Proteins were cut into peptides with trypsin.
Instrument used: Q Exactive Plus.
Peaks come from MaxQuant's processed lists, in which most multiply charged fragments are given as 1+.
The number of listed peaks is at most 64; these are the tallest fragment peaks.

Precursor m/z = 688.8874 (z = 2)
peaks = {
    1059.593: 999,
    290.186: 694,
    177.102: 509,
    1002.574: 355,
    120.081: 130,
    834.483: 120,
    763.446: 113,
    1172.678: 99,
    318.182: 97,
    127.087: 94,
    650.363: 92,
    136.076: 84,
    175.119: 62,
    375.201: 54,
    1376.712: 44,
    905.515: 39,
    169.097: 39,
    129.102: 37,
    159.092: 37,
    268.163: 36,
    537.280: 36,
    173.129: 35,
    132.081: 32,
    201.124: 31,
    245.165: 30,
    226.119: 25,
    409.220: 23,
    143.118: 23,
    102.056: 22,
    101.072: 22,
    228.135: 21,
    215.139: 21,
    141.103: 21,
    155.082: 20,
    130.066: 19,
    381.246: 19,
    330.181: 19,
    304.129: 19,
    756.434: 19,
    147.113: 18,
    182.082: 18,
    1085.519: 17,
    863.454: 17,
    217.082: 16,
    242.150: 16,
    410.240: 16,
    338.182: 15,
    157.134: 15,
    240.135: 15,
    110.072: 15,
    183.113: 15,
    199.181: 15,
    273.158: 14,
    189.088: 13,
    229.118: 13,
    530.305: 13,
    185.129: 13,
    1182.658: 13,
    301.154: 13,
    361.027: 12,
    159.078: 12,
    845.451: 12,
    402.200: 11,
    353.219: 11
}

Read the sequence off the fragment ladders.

The precursor sits at m/z 688.8874 with charge 2+, so the neutral mass is 1375.760 Da.

y series, reading in from the C-terminus, initial value water plus a proton (19.018):
y1 175.119: +156.101 = R
y2 338.182: +163.063 = Y
y3 409.220: +71.038 = A
y4 537.280: +128.060 = Q
y5 650.363: +113.083 = L/I
y6 763.446: +113.083 = L/I
y7 834.483: +71.037 = A
y8 905.515: +71.032 = A
y9 1002.574: +97.059 = P
y10 1059.593: +57.019 = G
y11 1172.678: +113.085 = L/I
Gap from the last y ion to MH+: 204.09 = F with the terminal +57.02

Start at 1.007 (a proton) and follow the b series from the N-terminus:
b ion 318.182: +317.175 = residues left unassigned
b ion 375.201: +57.019 = G

Matched to (cam)-FLGPAALLQAYR, 1375.761 Da calc. The mass differences alone cannot distinguish L from I.

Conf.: 85%
Explained peaks: Q immonium (101.07), F immonium (120.08), GP-CO internal (127.09), Y immonium (136.08), PA-CO internal (141.10), GP internal (155.08), AL-CO internal (157.13), PA internal (169.10), y1 (175.12), a1 (177.10), AL internal (185.13), GPA internal (226.12), PAA internal (240.14), LQ internal (242.15), a2 (290.19), b2 (318.18), y2 (338.18), PAAL internal (353.22), b3 (375.20), y3 (409.22), y10^2+ (530.31), y4 (537.28), y5 (650.36), y6 (763.45), y7 (834.48), y8 (905.52), y9 (1002.57), y10 (1059.59), y11 (1172.68)